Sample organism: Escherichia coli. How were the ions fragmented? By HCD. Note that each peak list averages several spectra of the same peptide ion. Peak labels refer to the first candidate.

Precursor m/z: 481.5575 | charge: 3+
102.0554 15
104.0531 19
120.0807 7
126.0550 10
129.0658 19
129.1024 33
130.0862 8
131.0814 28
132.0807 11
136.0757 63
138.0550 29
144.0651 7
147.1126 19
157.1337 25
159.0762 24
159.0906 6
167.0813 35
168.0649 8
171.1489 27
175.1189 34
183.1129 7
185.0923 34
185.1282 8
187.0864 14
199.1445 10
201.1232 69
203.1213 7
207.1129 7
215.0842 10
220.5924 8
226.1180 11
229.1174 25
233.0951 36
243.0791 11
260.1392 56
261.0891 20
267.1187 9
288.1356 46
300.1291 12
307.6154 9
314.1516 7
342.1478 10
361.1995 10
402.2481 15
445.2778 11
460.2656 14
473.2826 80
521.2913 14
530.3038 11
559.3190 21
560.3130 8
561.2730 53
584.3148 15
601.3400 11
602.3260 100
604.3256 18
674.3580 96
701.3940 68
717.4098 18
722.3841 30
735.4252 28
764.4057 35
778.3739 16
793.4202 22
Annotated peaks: {"y1": 147.1126, "y4": 445.2778, "y5": 559.3190, "y6": 722.3841, "y7": 793.4202, "b2": 159.0762, "y1-H2O": 129.1024, "y1-NH3": 130.0862, "a2": 131.0814, "Imm-E": 102.0554, "Imm-Y": 136.0757, "y5 M+1": 560.3130}
Match: SAEC(cam)TTAYNNALK
Certainty: 90%
Close rivals: none
Modifications: carbamidomethylation on C4; Elemental formula: C59H95N17O23S; Calculated mass: 1441.6507 Da; Intensity explained: 18%; Bonds covered: 6 of 12; Source protein: UPF0441 protein YgiB (ygiB, P0ADT2); Residues whose order the peaks leave open: S1-A2, E3-T6, N10-L12